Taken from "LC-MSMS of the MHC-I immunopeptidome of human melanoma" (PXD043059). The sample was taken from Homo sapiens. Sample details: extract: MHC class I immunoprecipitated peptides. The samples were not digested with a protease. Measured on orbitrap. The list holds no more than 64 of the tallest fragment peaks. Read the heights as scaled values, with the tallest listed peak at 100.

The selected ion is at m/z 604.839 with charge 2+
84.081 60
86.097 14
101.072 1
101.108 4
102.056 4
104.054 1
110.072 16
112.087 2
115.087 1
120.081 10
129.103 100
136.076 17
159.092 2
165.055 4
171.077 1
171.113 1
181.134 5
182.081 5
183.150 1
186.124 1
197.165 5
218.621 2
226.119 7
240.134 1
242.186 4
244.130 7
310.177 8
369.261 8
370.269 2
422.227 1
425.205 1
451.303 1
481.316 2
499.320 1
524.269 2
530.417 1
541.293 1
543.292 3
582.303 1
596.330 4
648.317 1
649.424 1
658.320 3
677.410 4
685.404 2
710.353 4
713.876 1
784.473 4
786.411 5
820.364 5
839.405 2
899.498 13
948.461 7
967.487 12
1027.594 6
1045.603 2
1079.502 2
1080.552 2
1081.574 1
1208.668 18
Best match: KIKEWVDKY
Confidence: secure, 99%
Chemical formula: C58H89N13O15
Calculated mass: 1207.6601 Da
Explained intensity: 46%
Backbone bonds with an ion: 6 of 8
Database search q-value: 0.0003
From protein: Obg-like ATPase 1 (OLA1, Q9NTK5)
Position in protein: 246-254
Species: Homo sapiens
Residues whose order the peaks leave open: K1-I2, K3-E4
Annotated peaks: imm K-NH3 (84.08), p (1208.67), imm Y (136.08), imm L/I (86.10), b7 (899.50), y7 (967.49), y2 (310.18), b8 (1027.59), y1 (182.08), a1 (101.11), p-NH3++ (596.33), b6 (784.47), y5 (710.35), imm E (102.06), b2 (242.19), int. KEWV (543.29), imm W (159.09), b5 (685.40), b4-H2O (481.32), y4 (524.27), y3 (425.21), b4 (499.32)